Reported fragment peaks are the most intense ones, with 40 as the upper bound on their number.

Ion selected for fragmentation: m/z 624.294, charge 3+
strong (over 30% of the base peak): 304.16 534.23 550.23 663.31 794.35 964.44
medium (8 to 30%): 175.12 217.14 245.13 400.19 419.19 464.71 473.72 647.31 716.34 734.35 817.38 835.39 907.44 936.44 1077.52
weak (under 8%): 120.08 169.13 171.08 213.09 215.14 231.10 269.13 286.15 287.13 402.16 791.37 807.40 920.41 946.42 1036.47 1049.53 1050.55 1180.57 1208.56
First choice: RFDDLSTEIMLMDER
Assignment confidence: very high
Could also be: -
PTMs: none | Calculated monoisotopic mass: 1869.8601 Da | Backbone bonds with an ion: 10 of 14 | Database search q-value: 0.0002
Fragment ions: 120.08 imm(F), 175.12 y1+, 213.09 internal TE-H2O, 217.14 internal IM-CO, 231.10 internal TE, 245.13 internal IM, 286.15 y2-H2O+, 287.13 y2-NH3+, 304.16 y2+, 473.72 b8-H2O++, 534.23 b4+, 550.23 y4+, 647.31 b5+, 663.31 y5+, 716.34 b6-H2O+, 734.35 b6+, 794.35 y6+, 807.40 a7+, 817.38 b7-H2O+, 835.39 b7+, 907.44 y7+, 936.44 a8+, 946.42 b8-H2O+, 964.44 b8+, 1036.47 y8+, 1049.53 a9+, 1050.55 a9+ isotope, 1077.52 b9+, 1180.57 a10+, 1208.56 b10+

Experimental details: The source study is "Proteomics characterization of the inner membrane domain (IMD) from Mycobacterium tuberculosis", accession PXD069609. The sample was prepared from Mycobacterium tuberculosis TBR27. Conditions of this sample: material: inner membrane domain fraction; medium: Middlebrook 7H9 with OADC. The proteins had been digested by trypsin. Tandem mass spectra were obtained on Q Exactive.